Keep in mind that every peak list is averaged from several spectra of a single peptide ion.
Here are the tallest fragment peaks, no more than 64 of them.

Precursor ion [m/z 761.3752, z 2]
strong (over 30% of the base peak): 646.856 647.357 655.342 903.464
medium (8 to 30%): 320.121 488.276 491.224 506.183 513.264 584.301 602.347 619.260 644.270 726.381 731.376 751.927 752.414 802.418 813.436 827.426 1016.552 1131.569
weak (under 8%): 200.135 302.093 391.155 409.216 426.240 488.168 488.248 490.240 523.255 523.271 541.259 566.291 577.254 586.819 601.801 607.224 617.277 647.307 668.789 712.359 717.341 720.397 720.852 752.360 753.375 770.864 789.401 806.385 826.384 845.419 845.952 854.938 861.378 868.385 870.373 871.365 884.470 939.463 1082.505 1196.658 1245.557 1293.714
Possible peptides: {"GFDADITAELNDIK": "near certain"}
PTMs: none | Formula: C66H104N16O25 | Theoretical neutral mass: 1520.7359 Da
Peaks accounted for: internal-DAD at 302.09, b3 at 320.12, b4 at 391.16, b5-H2O at 488.17, b5 at 506.18, y10²⁺ at 566.29, y11²⁺ at 601.80, y5 at 602.35, b6 at 619.26, y6 at 731.38, prec-H2O²⁺ at 752.36, y7 at 802.42, y8 at 903.46, y9 at 1016.55, y10 at 1131.57

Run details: This sample is of Zea mays origin. Fragmentation used: CID.